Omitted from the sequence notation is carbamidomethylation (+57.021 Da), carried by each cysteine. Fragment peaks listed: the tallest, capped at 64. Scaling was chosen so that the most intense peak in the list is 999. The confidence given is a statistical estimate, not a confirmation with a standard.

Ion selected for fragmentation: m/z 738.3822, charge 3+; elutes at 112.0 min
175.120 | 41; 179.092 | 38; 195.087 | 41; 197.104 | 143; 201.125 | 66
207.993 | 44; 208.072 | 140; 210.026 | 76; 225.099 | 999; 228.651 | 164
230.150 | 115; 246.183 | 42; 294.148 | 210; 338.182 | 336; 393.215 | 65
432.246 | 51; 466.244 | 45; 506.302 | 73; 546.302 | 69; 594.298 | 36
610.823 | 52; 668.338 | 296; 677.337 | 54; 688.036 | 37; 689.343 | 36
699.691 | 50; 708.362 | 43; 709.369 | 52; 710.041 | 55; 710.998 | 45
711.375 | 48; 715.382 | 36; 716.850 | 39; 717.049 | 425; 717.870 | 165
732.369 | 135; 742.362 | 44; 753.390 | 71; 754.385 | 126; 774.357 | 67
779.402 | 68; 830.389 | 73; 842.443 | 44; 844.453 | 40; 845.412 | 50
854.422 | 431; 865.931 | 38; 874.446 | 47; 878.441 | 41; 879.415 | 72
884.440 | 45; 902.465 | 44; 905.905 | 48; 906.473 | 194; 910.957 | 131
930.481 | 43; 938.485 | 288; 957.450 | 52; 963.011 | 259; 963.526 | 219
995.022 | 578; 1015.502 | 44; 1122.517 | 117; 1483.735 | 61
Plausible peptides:
  SHIQQLRVEEDVASDLVM(ox)K, probability 99%
Modifications: oxidation on M18 | Formula: C93H157N27O33S | Precursor mass error: +4.1 ppm | Intensity explained: 67% | Backbone bonds with an ion: 13 of 18 | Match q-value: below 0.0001 | From protein: UDP-glucose:glycoprotein glucosyltransferase 1 (Uggt1, Q6P5E4) | Residues: 931-949
Ion assignments: y2 = 294.148 | y3 = 393.215 | y4 = 506.302 | y6 = 708.362 | y7 = 779.402 | y10 = 1122.517 | y15++ = 874.446 | y16++ = 938.485 | y17++ = 995.022 | b2 = 225.099 | b3 = 338.182 | b4 = 466.244 | b5 = 594.298 | b7++ = 432.246 | b9++ = 546.302 | b10++ = 610.823 | b11++ = 668.338 | b12++ = 717.870 | b13++ = 753.390 | b15++ = 854.422 | b16++ = 910.957 | y2-CH4SO = 230.150 | y15-NH3++ = 865.931 | b12-NH3++ = 709.369 | b15-H2O++ = 845.412 | a2 = 197.104 | precursor-CH4SO+++ = 717.049 | precursor-H2O+++ = 732.369

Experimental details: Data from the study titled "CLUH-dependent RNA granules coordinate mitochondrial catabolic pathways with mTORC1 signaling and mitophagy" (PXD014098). The sample analysed here came from Mus musculus. Sample details: material: primary hepatocytes; genotype: liver-specific Cluh knockout. Enzyme used for proteolysis: trypsin. MS instrument: Q Exactive | fragmentation: HCD.